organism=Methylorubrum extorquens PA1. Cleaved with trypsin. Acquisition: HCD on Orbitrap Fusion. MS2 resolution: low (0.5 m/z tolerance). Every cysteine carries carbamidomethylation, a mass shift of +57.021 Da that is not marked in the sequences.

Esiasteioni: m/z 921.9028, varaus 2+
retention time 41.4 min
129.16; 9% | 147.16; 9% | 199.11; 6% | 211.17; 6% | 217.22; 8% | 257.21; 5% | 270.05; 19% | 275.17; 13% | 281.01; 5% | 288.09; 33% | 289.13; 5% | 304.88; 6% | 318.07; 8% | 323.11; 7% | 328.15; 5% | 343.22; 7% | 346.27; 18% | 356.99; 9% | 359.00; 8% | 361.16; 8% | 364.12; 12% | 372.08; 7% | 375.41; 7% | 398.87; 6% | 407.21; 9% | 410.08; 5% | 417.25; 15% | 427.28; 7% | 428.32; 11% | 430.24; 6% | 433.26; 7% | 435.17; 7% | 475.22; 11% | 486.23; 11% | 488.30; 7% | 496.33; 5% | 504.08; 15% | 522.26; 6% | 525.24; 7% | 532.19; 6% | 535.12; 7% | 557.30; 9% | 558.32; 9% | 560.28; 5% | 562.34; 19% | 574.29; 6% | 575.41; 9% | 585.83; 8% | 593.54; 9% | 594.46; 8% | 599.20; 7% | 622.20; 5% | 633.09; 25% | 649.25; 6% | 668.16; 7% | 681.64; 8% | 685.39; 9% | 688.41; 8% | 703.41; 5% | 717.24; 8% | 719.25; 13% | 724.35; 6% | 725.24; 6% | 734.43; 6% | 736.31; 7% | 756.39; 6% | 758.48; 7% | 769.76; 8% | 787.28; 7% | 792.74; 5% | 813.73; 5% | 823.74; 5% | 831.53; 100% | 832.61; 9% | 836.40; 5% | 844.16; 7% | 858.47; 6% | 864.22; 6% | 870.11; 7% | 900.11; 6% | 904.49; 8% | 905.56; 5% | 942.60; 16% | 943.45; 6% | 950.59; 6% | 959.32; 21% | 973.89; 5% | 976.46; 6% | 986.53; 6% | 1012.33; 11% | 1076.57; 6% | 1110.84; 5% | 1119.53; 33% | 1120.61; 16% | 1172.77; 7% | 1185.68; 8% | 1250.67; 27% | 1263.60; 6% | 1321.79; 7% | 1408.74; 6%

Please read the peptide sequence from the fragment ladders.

The 2+ precursor at m/z 921.9028 corresponds to a neutral mass of 1841.791 Da.

For the y series, read from the C-terminus and start from water plus a proton (19.018):
y1 147.16: +128.14 = K/Q
y2 275.17: +128.01 = K/Q
y3 346.27: +71.10 = A
y4 475.22: +128.95 = E
y5 562.34: +87.12 = S
y6 633.09: +70.75 = A
y7 734.43: +101.34 = T
y8 831.53: +97.10 = P
y9 959.32: +127.79 = K/Q
y10 1119.53: +160.21 = C(+57.02)
y11 1250.67: +131.14 = M
y13 1408.74: +158.07 = perhaps A + S, or G + T (order unknown)
Between the last y ion and the whole peptide (MH+): 434.06 = residues not identified by this step

The b ions, taken from the N-terminus, build up from a proton (1.007):
b? 288.09: +287.08 = perhaps M + R, or T + W (order unknown)
b? 435.17: +147.08 = F
b? 522.26: +87.09 = S
b? 724.35: +202.09 = perhaps A + M, or D + S, or T + T (order unknown)
b? 1012.33: +287.98 = perhaps C(+57.02) + K/Q (order unknown)

From b 522.26, y 1250.67 and the neutral mass: 70.88 = A

Result: [gap 287.08]FSAMC(K/Q)PTASEA(K/Q)(K/Q), incomplete where a mass is shown.

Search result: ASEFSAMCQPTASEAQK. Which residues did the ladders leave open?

287.08 Da is ASE, whose residues add up to 287.112.
Whole peptide: calculated 1841.792 Da, measured 1841.791.

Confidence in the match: near certain
Assignments: 147.16 y(1), 275.17 y(2), 346.27 y(3), 475.22 y(4), 562.34 y(5), 633.09 y(6), 734.43 y(7), 831.53 y(8), 959.32 y(9), 1119.53 y(10), 1250.67 y(11), 1408.74 y(13), 288.09 b(3), 435.17 b(4), 522.26 b(5), 724.35 b(7), 1012.33 b(9), 129.16 y(1)-H2O, 257.21 y(2)-H2O, 328.15 y(3)-H2O, 942.60 y(9)-NH3, 270.05 b(3)-H2O, 417.25 b(4)-H2O, 504.08 b(5)-H2O, 575.41 b(6)-H2O, 1263.60 b(12)-H2O, 407.21 a(4), 832.61 y(8) M+1, 943.45 y(9)-NH3 M+1, 1120.61 y(10) M+1